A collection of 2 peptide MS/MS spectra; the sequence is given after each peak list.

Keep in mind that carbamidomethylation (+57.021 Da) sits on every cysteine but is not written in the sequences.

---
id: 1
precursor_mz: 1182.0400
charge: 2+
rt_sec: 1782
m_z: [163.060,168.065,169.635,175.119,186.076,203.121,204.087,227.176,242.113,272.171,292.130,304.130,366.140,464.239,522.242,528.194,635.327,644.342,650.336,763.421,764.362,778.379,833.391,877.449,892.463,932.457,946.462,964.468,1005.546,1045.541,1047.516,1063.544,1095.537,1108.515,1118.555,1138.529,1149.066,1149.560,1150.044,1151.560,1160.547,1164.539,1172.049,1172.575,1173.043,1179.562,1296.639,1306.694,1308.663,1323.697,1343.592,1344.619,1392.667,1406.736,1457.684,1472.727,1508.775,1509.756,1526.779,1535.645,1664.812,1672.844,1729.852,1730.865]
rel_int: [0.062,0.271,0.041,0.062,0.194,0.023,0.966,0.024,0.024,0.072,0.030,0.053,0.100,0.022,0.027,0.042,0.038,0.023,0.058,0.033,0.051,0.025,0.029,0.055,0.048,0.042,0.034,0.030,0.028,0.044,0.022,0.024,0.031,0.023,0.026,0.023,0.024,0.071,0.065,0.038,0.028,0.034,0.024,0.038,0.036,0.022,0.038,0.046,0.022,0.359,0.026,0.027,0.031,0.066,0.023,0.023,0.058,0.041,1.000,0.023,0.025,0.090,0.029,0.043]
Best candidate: VMYQIELSVN(HexNAc2Hex3Fuc1)K at M+1 (90%)
Fragment ions: b4+ = 522.24; b5+ = 635.33; b6+ = 764.36; b7+ = 877.45; b8+ = 964.47; b9+ = 1063.54; b8-H2O+ = 946.46; b9-H2O+ = 1045.54; b10-NH3+ = 1160.55; a2+ = 203.12; HexNAc-2H2O oxonium = 168.07; HexNAc-H2O oxonium = 186.08; HexNAc oxonium = 204.09; HexHexNAc oxonium = 366.14; Hex2HexNAc oxonium = 528.19; Y5++ = 1108.52; Y0+ = 1323.70; Y1+ = 1526.78; Y1+Fuc+ = 1672.84; Y2+ = 1729.85; internal YQ = 292.13; Y2+ isotope = 1730.87

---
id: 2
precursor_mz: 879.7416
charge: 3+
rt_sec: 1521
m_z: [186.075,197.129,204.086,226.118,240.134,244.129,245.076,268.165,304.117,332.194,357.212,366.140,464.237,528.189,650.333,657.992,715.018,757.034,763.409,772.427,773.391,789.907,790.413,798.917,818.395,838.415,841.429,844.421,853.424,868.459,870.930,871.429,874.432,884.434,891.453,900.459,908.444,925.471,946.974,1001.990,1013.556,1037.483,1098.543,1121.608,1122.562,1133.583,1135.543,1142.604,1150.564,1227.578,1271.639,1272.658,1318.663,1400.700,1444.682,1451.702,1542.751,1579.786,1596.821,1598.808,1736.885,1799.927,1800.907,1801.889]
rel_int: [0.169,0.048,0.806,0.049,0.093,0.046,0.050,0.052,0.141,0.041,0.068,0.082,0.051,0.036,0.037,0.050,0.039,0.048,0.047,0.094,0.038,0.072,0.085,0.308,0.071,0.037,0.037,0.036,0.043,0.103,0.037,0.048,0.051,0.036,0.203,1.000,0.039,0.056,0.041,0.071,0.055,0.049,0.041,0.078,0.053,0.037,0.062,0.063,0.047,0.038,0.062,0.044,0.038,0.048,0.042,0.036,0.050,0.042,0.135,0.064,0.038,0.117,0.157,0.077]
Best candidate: EKVM(ox)YQIELSVNK plus an N-glycan near 1038 Da; its composition is open, taking the precursor as the M+2 isotope peak (90%)
Fragment ions: b3+ = 357.21; b7+ = 908.44; b8+ = 1037.48; b9+ = 1150.56; y2-NH3+ = 244.13; b2-H2O+ = 240.13; b11-H2O+ = 1318.66; HexNAc-H2O oxonium = 186.08; HexNAc oxonium = 204.09; HexHexNAc oxonium = 366.14; Hex2HexNAc oxonium = 528.19; Y0++ = 798.92; Y1++ = 900.46; Y2++ = 1001.99; Y0+ = 1596.82; Y1+ = 1799.93

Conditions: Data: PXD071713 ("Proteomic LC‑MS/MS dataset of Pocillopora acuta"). Organism(s): Pocillopora acuta. The study asks which coral proteins change at the onset of metamorphosis, from swimming planula to the metamorphosis-committed settler (stage 4). Pools of larvae from distinct brooding Pocillopora acuta parent colonies were sampled at both stages to consider maternal carry-over effects. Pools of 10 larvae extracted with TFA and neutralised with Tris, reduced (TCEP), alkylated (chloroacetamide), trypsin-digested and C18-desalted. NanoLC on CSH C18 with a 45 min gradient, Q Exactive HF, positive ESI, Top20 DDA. Experimental condition: material: whole larvae (pool of 10); time: stage 4 settler. The digest was prepared with trypsin. How were the spectra acquired? On Q Exactive HF, using HCD.